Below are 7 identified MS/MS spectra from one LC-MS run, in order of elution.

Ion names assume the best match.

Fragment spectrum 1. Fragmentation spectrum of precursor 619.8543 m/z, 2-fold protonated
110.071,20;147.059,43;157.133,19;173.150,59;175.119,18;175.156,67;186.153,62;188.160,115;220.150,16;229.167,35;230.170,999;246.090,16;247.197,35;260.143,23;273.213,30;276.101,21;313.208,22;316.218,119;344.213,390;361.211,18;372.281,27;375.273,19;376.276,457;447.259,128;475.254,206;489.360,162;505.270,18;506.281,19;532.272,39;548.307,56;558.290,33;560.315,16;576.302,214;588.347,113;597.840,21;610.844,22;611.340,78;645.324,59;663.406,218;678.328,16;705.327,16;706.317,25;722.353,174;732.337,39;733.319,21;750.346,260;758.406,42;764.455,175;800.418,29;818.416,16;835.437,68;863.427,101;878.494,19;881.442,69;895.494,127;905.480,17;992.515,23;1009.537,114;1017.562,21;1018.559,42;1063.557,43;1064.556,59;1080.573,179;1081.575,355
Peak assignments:
230.170,whole tag
376.276,y1
750.346,b5
663.406,y3
576.302,b4
722.353,a5
489.360,y2
863.427,b6
611.340,prec-NH3²⁺
835.437,a6
548.307,a4
732.337,b5-H2O
558.290,b4-H2O
610.844,prec-H2O²⁺
878.494,y6
505.270,b3
361.211,b1
Shortlist:
  [+229.1629]-MGSAC[+71.0371]IK[+229.1629] (prob. 90%)
Protein: CD82 antigen (CD82, P27701)
Measured neutral mass: 1237.694 Da

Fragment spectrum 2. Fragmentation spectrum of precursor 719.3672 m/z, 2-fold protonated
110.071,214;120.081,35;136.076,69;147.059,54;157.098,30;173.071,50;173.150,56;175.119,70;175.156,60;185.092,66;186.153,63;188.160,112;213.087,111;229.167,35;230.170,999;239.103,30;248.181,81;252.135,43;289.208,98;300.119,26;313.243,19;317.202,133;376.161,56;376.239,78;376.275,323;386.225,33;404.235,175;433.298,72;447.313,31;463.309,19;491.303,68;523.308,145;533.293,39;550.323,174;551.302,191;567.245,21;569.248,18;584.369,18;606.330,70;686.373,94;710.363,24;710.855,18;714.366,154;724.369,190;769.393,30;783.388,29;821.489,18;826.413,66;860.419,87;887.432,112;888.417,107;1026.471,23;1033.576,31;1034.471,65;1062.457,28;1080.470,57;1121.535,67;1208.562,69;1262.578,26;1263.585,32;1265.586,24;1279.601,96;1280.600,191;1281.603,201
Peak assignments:
230.170,whole tag
376.275,y1
551.302,b3
724.369,y3
404.235,b2
550.323,y2
714.366,b4
523.308,a3
317.202,b1
887.432,y4
888.417,b5
289.208,a1
686.373,a4
860.419,a5
376.239,a2
136.076,immonium Y
1121.535,y6
1034.471,a6
533.293,b3-H2O
120.081,immonium F
386.225,b2-H2O
1062.457,b6
710.363,prec-H2O²⁺
710.855,prec-NH3²⁺
Shortlist:
  [+229.1629]-SSFYC[+71.0371]C[+71.0371]K[+229.1629] (prob. 90%)
Protein: Egl nine homolog 1 (EGLN1, Q9GZT9)
Measured neutral mass: 1436.720 Da

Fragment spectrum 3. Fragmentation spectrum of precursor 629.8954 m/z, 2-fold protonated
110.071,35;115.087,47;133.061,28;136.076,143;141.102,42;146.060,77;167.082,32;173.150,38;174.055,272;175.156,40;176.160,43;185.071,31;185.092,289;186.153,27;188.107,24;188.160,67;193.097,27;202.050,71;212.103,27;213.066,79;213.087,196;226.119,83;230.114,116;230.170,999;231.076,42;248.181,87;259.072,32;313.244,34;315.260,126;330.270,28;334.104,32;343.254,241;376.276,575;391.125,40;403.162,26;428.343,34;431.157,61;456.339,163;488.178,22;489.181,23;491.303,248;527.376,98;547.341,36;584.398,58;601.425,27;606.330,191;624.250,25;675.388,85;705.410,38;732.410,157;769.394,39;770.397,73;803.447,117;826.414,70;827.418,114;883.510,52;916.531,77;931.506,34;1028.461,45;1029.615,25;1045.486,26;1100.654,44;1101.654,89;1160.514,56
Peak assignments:
230.170,whole tag
376.276,y1
491.303,y2
343.254,b1
456.339,b2
732.410,y5
315.260,a1
803.447,y6
527.376,b3
675.388,y4
226.119,int AGP
916.531,y7
584.398,b4
883.510,b7
428.343,a2
Shortlist:
  [+229.1629]-LLAGPSDK[+229.1629] (prob. 99%)
Formula: C51[13C]8H101N11[15N]2O16
Error: +5.1 ppm
Protein: Ras association domain-containing protein 1 (RASSF1, Q9NS23)
Measured neutral mass: 1257.776 Da

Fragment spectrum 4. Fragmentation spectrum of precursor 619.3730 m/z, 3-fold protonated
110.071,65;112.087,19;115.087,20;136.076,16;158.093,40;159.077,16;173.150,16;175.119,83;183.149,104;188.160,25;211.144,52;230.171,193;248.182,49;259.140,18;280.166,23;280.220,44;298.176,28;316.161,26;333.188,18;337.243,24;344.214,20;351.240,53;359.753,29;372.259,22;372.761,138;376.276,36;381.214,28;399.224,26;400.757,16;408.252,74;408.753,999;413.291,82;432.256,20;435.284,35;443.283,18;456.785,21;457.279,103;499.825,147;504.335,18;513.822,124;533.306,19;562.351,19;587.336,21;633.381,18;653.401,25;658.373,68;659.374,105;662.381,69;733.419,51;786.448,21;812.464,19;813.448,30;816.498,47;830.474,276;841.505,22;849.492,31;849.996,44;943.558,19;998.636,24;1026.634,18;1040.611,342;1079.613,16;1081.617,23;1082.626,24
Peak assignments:
408.753,b3²⁺
1040.611,y10
830.474,y8
230.171,whole tag
513.822,b5²⁺
183.149,int PL-CO
457.279,b4²⁺
175.119,y1
351.240,b2²⁺
211.144,int PL
733.419,y7
816.498,b3
158.093,y1-NH3
813.448,y8-NH3
298.176,int PIS
399.224,int PIST
316.161,y3-NH3
653.401,b8-H2O²⁺
998.636,a5
280.166,int PIS-H2O
841.505,b12²⁺
432.256,y4
112.087,immonium R-NH3
943.558,y9
812.464,y8-H2O
533.306,y5
562.351,b6²⁺
333.188,y3
259.140,y2-NH3
1026.634,b5
159.077,int GT
Shortlist:
  [+229.1629]-K[+229.1629]NDPLPISTVGTR (prob. 99%)
Formula: C76[13C]8H144N20[15N]2O24
Error: +2.1 ppm
Protein: Integrator complex subunit 13 (INTS13, Q9NVM9)
Measured neutral mass: 1855.097 Da

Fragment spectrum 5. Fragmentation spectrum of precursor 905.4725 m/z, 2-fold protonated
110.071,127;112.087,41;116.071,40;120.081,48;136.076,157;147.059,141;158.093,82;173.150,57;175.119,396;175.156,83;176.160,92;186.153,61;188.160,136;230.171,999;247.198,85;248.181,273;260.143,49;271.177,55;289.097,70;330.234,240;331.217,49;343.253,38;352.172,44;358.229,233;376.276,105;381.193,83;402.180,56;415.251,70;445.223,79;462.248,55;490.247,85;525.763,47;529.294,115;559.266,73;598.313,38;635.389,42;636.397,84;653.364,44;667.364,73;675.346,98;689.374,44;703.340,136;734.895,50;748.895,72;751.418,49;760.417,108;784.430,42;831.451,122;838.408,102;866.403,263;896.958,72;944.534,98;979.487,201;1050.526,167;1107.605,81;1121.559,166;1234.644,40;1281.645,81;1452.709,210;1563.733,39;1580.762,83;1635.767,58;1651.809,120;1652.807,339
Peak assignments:
230.171,whole tag
175.119,y1
866.403,b5
330.234,a1
358.229,b1
1452.709,y12
979.487,b6
1050.526,b7
1121.559,b8
136.076,immonium Y
703.340,b4
831.451,y7
529.294,b3
760.417,y6
838.408,a5
675.346,a4
944.534,y8
158.093,y1-NH3
1107.605,y9
1281.645,y10
445.223,y3-NH3
559.266,y4-NH3
896.958,prec-NH3²⁺
415.251,b2
289.097,int NC[+71.0371]
402.180,int LNC[+71.0371]
271.177,y2-NH3
462.248,y3
689.374,y5
112.087,immonium R-NH3
1234.644,b9
Shortlist:
  [+229.1629]-QGNC[+71.0371]YLAALNC[+71.0371]LR (prob. 90%)
Protein: Nuclear pore complex protein Nup160 (NUP160, Q12769)
Measured neutral mass: 1808.930 Da

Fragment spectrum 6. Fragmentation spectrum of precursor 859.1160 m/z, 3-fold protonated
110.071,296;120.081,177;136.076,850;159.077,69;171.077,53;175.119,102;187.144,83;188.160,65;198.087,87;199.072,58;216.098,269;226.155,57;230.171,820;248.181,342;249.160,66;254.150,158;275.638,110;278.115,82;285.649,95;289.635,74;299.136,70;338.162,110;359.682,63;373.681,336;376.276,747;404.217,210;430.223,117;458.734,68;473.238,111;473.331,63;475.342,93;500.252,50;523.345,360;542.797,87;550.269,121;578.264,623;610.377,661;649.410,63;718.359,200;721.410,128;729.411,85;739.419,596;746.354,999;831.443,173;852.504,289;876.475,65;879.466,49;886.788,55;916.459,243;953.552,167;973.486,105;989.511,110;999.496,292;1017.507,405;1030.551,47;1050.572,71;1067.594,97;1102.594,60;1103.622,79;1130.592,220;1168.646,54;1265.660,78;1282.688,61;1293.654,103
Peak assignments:
746.354,b4
136.076,immonium Y
230.171,whole tag
376.276,y1
610.377,y3
578.264,b2
739.419,y4
1017.507,b7
523.345,y2
999.496,b7-H2O
852.504,y5
216.098,int NT
916.459,b6
1130.592,b8
404.217,b1
718.359,a4
120.081,immonium F
953.552,y6
721.410,y4-H2O
550.269,a2
989.511,a7
1293.654,b9
1067.594,y7
198.087,int NT-H2O
278.115,int YN
1265.660,y9-NH3
1050.572,y7-NH3
159.077,int GT
1282.688,y9
1102.594,a8
1168.646,y8
Shortlist:
  [+229.1629]-C[+71.0371]C[+71.0371]PAIGTLYNTNTLESFK[+229.1629] (prob. 90%)
Protein: Ubiquitin-like modifier-activating enzyme ATG7 (ATG7, O95352)
Measured neutral mass: 2574.326 Da

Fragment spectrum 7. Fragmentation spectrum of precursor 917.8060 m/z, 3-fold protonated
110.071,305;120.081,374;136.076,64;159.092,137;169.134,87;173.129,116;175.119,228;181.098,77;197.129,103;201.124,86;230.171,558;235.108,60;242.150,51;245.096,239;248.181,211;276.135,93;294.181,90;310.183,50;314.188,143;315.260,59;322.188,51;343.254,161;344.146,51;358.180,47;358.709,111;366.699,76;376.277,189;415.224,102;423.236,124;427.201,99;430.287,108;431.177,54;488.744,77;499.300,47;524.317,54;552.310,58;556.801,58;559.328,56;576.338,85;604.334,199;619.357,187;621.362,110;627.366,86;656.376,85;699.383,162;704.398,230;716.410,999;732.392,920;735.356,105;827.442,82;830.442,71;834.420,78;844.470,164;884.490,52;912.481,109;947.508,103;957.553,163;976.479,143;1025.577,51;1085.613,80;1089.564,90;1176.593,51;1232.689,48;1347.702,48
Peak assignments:
716.410,y6
732.392,b4
230.171,whole tag
120.081,immonium F
245.096,int PM[+15.9949]
704.398,a4
175.119,y1
604.334,b3
619.357,y5
844.470,y7
957.553,y8
699.383,y6-NH3
343.254,b1
976.479,b6
423.236,y3
173.129,int LS-CO
358.709,y6²⁺
912.481,b6-CH4SO
430.287,b2
197.129,int PV
276.135,int FQ
1089.564,b7
294.181,int PPV
169.134,int PV-CO
201.124,int LS
576.338,a3
827.442,y7-NH3
1085.613,y9
315.260,a1
431.177,int SLDD
344.146,int LDD
242.150,int QL
1176.593,b8
322.188,y2
310.183,y5²⁺
1232.689,y10
1347.702,y11
358.180,int PM[+15.9949]L
Shortlist:
  [+229.1629]-LSC[+71.0371]QPM[+15.9949]LSLDDFQLQPPVTFR (prob. 90%)
Protein: Nucleoplasmin-3 (NPM3, O75607)
Measured neutral mass: 2750.396 Da

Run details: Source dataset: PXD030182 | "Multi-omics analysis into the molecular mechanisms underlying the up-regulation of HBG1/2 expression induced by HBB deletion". The biological material was derived from Homo sapiens. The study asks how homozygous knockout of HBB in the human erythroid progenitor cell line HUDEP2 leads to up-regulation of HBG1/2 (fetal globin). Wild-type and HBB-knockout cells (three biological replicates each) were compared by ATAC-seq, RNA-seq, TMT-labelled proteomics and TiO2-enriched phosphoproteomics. FASP trypsin digestion, 6-plex TMT labelling, HPLC peptide fractionation, TiO2 phosphopeptide enrichment; nano-LC (EASY-nLC 1000) C18 gradient with formic acid/acetonitrile, Orbitrap Exploris 480, DDA top-15 HCD. Experimental condition: strain: HUDEP2; material: cells; mixed conditions: wild type and HBB knockout. Proteins were subjected to digestion with trypsin. Fragmentation = HCD.